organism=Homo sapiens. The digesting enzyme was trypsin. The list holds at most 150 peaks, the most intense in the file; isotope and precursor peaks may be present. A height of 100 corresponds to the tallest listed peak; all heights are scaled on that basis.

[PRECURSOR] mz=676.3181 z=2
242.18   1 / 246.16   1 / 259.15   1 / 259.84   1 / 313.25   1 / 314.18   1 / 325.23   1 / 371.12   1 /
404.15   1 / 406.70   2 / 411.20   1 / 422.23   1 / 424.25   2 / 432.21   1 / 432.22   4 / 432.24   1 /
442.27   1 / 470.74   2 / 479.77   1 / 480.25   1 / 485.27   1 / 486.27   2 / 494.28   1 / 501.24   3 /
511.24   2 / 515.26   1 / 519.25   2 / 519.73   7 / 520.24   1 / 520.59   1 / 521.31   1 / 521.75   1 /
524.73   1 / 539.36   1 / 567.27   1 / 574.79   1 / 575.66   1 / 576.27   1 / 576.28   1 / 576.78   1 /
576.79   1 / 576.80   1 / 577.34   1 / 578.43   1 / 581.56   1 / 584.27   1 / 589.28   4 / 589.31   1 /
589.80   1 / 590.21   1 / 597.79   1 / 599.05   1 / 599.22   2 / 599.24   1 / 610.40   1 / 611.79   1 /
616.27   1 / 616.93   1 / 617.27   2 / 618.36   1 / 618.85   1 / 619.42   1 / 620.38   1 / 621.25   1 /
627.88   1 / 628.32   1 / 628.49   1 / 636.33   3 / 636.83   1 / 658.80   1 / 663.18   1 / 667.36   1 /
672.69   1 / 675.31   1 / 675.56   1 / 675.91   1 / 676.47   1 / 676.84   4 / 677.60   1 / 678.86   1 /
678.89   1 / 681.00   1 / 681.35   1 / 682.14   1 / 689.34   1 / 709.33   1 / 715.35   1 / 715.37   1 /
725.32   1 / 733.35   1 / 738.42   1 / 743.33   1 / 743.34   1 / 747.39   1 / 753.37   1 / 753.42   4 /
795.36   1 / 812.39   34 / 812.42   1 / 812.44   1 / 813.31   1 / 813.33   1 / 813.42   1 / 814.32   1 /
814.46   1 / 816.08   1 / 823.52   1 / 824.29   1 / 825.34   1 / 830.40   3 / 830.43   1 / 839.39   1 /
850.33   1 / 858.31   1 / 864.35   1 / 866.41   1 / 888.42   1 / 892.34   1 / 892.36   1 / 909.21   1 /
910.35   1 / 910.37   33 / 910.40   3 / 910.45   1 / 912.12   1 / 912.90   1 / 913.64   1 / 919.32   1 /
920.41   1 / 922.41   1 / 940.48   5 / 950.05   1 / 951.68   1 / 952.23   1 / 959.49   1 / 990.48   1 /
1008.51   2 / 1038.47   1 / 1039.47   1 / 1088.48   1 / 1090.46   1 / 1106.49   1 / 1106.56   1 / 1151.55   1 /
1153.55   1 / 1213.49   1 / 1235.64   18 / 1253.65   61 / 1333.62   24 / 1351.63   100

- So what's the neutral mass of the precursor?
  A neutral mass of 1350.622 Da follows from (m/z − 1.00728) × 2.

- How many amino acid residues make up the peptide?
  Peptide length = 12 residues.

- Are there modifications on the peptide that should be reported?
  Yes, the peptide has phosphorylation on S8.

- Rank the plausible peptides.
  EALKPVDS[Phospho]GEAR [secure]

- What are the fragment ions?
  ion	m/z
b3	314.18
y8-98^2+	406.70
b4-18	424.25
y4	432.22
b4	442.27
y9-98^2+	470.74
y5-98	501.24
y9^2+	519.73
y9^2+ isotope	520.24
b5-18	521.31
y10-18^2+	567.27
y10^2+	576.27
y5	599.22
y11^2+	611.79
y6-98	616.27
b6-18	620.38
y7-98	715.35
b7	753.42
y8-98	812.39
y7	813.31
y7 isotope	814.32
y8-18	892.36
y8	910.37
b8	920.41
y9-98	940.48
b10-98	1008.51
y9	1038.47
b10-18	1088.48
b10	1106.49
y10	1151.55
parent	1351.63

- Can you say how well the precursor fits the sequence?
  Referenced to the computed m/z of 676.3163, the error is +2.7 ppm.

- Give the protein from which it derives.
  Elongator complex protein 6 (ELP6, Q0PNE2), residues 124 to 135.